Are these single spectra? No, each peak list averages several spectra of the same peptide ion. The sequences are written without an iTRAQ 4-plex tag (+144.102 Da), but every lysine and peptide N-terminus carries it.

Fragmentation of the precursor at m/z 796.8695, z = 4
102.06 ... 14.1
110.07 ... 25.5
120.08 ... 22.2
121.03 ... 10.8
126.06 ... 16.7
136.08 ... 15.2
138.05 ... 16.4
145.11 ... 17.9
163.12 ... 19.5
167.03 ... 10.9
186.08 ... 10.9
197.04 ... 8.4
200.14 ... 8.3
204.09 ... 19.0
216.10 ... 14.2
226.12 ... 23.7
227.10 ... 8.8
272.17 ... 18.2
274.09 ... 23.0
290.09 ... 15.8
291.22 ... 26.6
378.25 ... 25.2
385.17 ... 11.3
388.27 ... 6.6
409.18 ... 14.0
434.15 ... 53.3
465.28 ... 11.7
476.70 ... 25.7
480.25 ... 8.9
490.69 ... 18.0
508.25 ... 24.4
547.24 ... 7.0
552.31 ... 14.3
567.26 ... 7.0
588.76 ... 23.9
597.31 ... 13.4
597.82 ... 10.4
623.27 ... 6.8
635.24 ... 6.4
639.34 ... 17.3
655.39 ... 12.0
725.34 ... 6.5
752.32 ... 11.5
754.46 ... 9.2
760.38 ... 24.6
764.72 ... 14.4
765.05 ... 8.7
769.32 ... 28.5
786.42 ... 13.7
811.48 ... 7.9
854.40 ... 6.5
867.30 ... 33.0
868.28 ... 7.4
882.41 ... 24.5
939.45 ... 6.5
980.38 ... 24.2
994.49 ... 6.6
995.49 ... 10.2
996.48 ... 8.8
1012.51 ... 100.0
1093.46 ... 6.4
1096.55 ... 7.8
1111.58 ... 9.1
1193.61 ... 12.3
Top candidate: THS[Phospho]DSDILTNIEDPSSHVPEFSSSSK (confidence 70%); else THSDS[Phospho]DILTNIEDPSSHVPEFSSSSK (confidence 15%); else T[Phospho]HSDSDILTNIEDPSSHVPEFSSSSK (confidence 15%)
Protein match: Fibrinogen alpha chain (Fga, E9PV24)
Position in protein: 486-511
Fragment ions (first sequence): 102.06 -> imm. E | 110.07 -> imm. H | 120.08 -> imm. F | 145.11 -> tag ion | 216.10 -> int. TN | 227.10 -> int. PE | 291.22 -> y_1 | 378.25 -> y_2 | 385.17 -> b_6-H3PO4 2+ | 409.18 -> int. PSSH | 434.15 -> b_6 2+ | 465.28 -> y_3 | 490.69 -> b_7 2+ | 508.25 -> int. PSSHV | 547.24 -> b_8 2+ | 552.31 -> y_4 | 567.26 -> b_4-H3PO4 | 588.76 -> b_9-H2O 2+ | 639.34 -> y_5 | 760.38 -> y_13 2+ | 769.32 -> b_6-H3PO4 | 786.42 -> y_6 | 867.30 -> b_6 | 882.41 -> y_15 2+ | 980.38 -> b_7 | 994.49 -> y_8-H2O | 995.49 -> b_8-H3PO4 | 996.48 -> b_8-H3PO4 isotope | 1012.51 -> y_8 | 1093.46 -> b_8 | 1096.55 -> b_9-H3PO4 | 1111.58 -> y_9

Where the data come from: The biological source of the sample is Mus musculus. Note that fragmentation was by HCD.